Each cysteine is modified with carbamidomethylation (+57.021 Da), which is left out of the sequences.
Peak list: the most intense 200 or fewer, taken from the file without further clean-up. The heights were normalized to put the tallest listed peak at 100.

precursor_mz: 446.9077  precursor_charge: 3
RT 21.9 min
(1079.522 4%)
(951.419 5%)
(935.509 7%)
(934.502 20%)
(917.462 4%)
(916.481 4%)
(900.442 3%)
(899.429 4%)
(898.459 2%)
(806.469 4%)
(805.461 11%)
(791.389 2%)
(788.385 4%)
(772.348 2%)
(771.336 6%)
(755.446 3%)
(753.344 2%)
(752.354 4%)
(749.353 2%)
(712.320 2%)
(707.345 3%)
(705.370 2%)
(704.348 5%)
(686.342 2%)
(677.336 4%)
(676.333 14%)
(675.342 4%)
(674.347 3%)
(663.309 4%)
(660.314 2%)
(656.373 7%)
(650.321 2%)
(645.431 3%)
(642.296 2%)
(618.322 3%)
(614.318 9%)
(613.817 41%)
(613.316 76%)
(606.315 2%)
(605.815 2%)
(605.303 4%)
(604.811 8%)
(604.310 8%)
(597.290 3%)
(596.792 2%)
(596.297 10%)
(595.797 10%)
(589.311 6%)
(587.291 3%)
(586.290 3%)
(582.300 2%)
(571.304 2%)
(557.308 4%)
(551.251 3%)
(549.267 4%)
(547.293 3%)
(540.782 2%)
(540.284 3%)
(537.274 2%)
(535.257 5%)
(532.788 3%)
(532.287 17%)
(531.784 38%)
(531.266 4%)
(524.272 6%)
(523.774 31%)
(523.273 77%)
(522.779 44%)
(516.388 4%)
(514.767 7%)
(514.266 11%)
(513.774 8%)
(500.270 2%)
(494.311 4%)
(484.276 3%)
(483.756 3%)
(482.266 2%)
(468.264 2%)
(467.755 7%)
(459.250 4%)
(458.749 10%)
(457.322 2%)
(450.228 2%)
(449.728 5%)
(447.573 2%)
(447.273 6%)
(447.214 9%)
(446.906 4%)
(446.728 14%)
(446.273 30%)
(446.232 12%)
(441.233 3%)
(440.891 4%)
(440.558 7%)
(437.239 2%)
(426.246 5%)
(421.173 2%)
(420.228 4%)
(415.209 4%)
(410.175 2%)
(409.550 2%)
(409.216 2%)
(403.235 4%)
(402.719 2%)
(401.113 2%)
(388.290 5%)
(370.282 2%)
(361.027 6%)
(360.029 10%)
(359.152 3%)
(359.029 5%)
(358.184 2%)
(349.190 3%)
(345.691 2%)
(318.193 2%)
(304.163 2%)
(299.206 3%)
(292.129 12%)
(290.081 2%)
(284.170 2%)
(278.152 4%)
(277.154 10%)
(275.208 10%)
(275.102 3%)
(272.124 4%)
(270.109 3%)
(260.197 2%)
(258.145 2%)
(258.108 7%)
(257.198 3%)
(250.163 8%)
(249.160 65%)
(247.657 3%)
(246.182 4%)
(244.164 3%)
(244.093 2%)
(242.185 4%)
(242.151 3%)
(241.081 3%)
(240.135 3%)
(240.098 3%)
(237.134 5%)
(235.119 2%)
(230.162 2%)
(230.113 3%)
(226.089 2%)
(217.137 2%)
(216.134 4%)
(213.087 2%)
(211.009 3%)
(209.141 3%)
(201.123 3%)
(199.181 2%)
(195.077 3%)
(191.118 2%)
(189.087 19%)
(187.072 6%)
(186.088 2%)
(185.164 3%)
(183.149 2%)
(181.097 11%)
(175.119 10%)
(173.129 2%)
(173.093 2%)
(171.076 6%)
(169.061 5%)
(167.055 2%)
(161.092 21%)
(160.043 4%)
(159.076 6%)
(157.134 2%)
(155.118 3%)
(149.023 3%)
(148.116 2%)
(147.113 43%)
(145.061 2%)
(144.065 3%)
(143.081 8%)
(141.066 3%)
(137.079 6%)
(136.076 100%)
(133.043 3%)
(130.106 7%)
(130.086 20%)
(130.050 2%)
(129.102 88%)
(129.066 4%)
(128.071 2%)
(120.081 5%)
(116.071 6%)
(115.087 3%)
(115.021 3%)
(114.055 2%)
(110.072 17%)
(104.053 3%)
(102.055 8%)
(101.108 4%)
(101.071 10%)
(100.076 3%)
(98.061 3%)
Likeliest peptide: LYQECEKLKK (secure, 99%)
Formula: C59H99N15O18S; Calculated mass: 1337.7013 Da; Explained intensity: 58%; Measured neutral mass: 1337.701 Da
Fragment assignments:
101.071 → immonium Q
101.108 → immonium K
102.055 → immonium E
129.102 → y1-H2O
130.086 → y1-NH3
130.106 → y1-H2O iso1
133.043 → immonium C(cam)
136.076 → immonium Y
137.079 → immonium Y iso1
147.113 → y1
148.116 → y1 iso1
230.113 → int. QE-CO
240.098 → int. QE-H2O
240.135 → int. EK-H2O
242.185 → int. KL
249.160 → a2
250.163 → a2 iso1
257.198 → y2-H2O
258.108 → int. QE
258.145 → int. EK
275.208 → y2
277.154 → b2
290.081 → int. EC
292.129 → int. YQ
370.282 → y3-H2O
388.290 → y3
403.235 → y6 2+
409.216 → y9 3+
409.550 → y9 3+ iso1
421.173 → int. YQE
441.233 → p-NH3 3+
446.906 → p 3+
458.749 → y7-H2O 2+
459.250 → y7-H2O 2+ iso1
467.755 → y7 2+
516.388 → y4
522.779 → y8-H2O 2+
523.273 → y8-NH3 2+
523.774 → y8-NH3 2+ iso1
524.272 → y8-NH3 2+ iso2
531.784 → y8 2+
532.287 → y8 2+ iso1
532.788 → y8 2+ iso2
604.310 → y9-H2O 2+
604.811 → y9-H2O 2+ iso1
613.316 → y9 2+
613.817 → y9 2+ iso1
614.318 → y9 2+ iso2
645.431 → y5
805.461 → y6
806.469 → y6 iso1
934.502 → y7
935.509 → y7 iso1
951.419 → b7

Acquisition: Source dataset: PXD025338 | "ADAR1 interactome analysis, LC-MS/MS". The sample comes from Homo sapiens. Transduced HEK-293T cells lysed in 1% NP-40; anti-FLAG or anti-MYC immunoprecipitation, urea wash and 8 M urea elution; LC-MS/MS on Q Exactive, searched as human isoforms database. Sample conditions: strain: HEK-293T; material: cells. enzyme=trypsin. Spectra were recorded on Q Exactive using HCD fragmentation.